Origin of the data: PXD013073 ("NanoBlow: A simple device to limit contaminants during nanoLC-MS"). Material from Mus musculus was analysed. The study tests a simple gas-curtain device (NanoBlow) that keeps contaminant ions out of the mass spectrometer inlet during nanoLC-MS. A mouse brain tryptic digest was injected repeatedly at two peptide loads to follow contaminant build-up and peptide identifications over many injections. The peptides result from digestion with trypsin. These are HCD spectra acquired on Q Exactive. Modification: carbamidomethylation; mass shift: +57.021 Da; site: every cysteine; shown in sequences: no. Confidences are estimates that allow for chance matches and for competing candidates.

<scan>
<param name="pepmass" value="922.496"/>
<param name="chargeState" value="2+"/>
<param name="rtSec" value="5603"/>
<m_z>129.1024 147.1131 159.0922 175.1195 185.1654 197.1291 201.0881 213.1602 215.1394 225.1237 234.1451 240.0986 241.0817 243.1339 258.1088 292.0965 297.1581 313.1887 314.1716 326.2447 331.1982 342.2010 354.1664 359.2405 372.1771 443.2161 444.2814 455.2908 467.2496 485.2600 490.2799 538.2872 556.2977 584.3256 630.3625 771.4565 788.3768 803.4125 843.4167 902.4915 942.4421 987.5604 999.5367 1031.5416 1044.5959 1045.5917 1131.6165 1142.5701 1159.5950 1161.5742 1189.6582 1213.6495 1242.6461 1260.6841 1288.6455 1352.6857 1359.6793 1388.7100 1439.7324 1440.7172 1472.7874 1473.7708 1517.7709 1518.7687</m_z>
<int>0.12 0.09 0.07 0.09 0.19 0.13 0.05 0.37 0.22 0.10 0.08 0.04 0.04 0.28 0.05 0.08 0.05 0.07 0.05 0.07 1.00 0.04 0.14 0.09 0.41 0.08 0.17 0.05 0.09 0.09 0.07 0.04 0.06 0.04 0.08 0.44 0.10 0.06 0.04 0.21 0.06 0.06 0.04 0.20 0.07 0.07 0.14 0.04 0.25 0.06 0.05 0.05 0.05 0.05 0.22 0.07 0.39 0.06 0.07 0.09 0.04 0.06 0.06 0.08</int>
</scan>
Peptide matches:
- LVIEEQSGPFIWIPSK isolated at M+1, 0.80
- LVIEEQ[+0.9840]SGPFIWIPSK, 0.10
Protein match: Disks large homolog 2 (Dlg2, Q91XM9)
Residues: 834-849
Taxon: Mus musculus
Observed mass: 1842.977 Da (M+1 peak)
Annotated peaks, taking the likeliest candidate:
y1	147.1131
y2	234.1451
y3	331.1982
y4	444.2814
y5	630.3625
y8	987.5604
y9	1044.5959
y10	1131.6165
y12	1388.7100
y13	1517.7709
b2	213.1602
b3	326.2447
b4	455.2908
b5	584.3256
b11	1213.6495
y1-H2O	129.1024
y3-H2O	313.1887
y3-NH3	314.1716
y11-NH3	1242.6461
a2	185.1654
internal-VIE	342.2010
internal-IEE-H2O	354.1664
internal-IEE	372.1771
imm(W)	159.0922
y9 13C	1045.5917
y13 13C	1518.7687